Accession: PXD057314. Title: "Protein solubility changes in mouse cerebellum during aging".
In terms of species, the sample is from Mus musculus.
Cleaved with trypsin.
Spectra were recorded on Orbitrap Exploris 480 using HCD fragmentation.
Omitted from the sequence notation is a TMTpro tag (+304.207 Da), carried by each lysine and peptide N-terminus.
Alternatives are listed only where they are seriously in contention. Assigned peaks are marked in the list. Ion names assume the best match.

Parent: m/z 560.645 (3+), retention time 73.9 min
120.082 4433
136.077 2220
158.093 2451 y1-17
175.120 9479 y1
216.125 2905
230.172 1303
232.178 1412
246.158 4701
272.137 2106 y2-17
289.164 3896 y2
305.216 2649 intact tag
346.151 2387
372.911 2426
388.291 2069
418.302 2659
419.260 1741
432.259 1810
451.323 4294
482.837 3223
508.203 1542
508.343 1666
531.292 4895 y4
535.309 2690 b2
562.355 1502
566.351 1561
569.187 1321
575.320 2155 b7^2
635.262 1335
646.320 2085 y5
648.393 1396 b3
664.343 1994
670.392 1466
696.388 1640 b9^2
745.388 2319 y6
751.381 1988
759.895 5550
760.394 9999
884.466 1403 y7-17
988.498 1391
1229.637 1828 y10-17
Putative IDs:
#1 ETLMRVDLENR (very high)
Mods: only the fixed ones
Chemical formula: C64[13C]7H123N19[15N]2O23S
Explained intensity: 37%
Backbone bonds with an ion: 7 of 10
From protein: Lamin-B2 (Lmnb2, P21619)
Organism: Mus musculus
Observed mass: 1678.913 Da
Order not fixed by the main ion series: E1-T2, M4-R5, L8-E9